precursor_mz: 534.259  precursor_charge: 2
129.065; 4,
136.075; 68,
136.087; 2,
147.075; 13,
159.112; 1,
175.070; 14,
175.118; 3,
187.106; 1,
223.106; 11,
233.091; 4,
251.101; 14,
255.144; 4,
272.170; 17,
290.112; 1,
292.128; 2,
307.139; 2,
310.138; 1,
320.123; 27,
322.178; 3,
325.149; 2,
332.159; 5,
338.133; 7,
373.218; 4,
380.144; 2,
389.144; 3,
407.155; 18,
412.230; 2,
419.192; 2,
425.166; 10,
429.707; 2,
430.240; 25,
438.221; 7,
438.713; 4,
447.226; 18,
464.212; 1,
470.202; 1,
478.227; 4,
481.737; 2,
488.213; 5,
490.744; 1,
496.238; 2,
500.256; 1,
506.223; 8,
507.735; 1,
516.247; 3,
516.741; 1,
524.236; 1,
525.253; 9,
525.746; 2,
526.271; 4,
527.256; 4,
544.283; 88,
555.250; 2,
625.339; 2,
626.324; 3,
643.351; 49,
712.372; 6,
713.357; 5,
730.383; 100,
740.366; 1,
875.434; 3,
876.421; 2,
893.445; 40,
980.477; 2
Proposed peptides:
* SSYSVNGTPR (99%)
Chemical formula: C44H70N14O17; Monoisotopic mass: 1066.5043 Da; Explained intensity: 93%; Bond coverage: 9 of 9; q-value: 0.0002
Annotation: Imm-Y (136.075) | a2 (147.075) | int(SV-CO) (159.112) | b2 (175.070) | y1 (175.118) | int(SV) (187.106) | int(SY-CO) (223.106) | int(SY-H2O) (233.091) | int(SY) (251.101) | y2-NH3 (255.144) | y2 (272.170) | a3 (310.138) | b3-H2O (320.123) | y6^2 (322.178) | b3 (338.133) | y3 (373.218) | b4-H2O (407.155) | y4-H2O (412.230) | b4 (425.166) | y4 (430.240) | y8-H2O^2 (438.221) | y8-NH3^2 (438.713) | y8^2 (447.226) | int(YSVN) (464.212) | y9-H2O^2 (481.737) | y9^2 (490.744) | a5 (496.238) | b5-H2O (506.223) | b5 (524.236) | precursor-H2O^2 (525.253) | precursor-NH3^2 (525.746) | y5-H2O (526.271) | y5-NH3 (527.256) | y5 (544.283) | y6-H2O (625.339) | y6-NH3 (626.324) | y6 (643.351) | y7-H2O (712.372) | y7-NH3 (713.357) | y7 (730.383) | y8-H2O (875.434) | y8-NH3 (876.421) | y8 (893.445) | y9 (980.477)

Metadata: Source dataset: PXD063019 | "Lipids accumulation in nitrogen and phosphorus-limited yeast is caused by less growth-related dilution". Species listed for the study: Yarrowia lipolytica and Rhodotorula toruloides. Conditions of this sample: strain: IFO0880; material: cells; method: label-free data-dependent acquisition, Orbitrap Fusion Lumos. For digestion, trypsin was used. The data were collected using HCD fragmentation.